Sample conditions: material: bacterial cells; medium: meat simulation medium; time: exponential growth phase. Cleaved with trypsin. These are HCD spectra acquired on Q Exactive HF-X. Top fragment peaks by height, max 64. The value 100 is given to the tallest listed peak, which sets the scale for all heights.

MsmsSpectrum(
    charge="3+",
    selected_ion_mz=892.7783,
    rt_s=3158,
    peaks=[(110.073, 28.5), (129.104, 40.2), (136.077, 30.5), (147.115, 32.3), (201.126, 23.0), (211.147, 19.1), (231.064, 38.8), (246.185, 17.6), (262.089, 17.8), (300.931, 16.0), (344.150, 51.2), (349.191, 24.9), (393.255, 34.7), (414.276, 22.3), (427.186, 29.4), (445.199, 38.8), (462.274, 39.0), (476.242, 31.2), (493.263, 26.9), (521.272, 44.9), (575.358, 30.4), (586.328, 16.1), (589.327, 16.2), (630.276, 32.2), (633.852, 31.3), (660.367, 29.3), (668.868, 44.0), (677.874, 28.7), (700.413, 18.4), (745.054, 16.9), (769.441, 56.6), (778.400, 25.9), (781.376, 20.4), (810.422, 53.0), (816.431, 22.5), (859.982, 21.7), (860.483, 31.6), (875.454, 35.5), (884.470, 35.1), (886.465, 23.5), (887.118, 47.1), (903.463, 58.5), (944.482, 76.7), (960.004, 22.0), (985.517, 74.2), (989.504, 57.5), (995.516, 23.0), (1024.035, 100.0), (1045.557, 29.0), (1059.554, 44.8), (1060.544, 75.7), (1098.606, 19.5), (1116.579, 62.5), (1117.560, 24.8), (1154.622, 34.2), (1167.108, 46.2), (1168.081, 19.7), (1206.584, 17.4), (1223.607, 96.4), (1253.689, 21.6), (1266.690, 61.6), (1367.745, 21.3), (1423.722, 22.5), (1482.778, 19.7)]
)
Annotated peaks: 349.191 = y3 +SSR, 462.274 = y4 +I, 575.358 = y5 +I, 769.441 = y7 +GH, 884.470 = y8 +D, 985.517 = y9 +T, 493.263 = y9++, 1098.606 = y10 +I, 1266.690 = y12 +PA, 633.852 = y12++, 1367.745 = y13 +T, 1482.778 = y14 +D, 810.422 = y15++ +H, 903.463 = y16++ +W, 960.004 = y17++ +I, 995.516 = y18++ +A, 1024.035 = y19++ +G, 1059.554 = y20++ +A, 1116.579 = y21++ +N, 1167.108 = y22++ +T, 778.400 = y22+++, 231.064 = b2 +DD, 344.150 = b3 +L, 445.199 = b4 +T, 630.276 = b6 +NA, 427.186 = b4-H2O, 201.126 = internal IS, 110.073 = imm(H)
Potential peptides:
  DDLTNAGAIWHDTPAITDGHIISSR 0.90
Mods: none | Formula: C115H178N34O40 | Mass error: +7.1 ppm | Backbone bonds with an ion: 19 of 24 | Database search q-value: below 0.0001 | Source protein: Protease (CKN69_10100, A0A5F0MC28) | Position in protein: 131-155 | Species: Carnobacterium divergens | Measured neutral mass: 2675.313 Da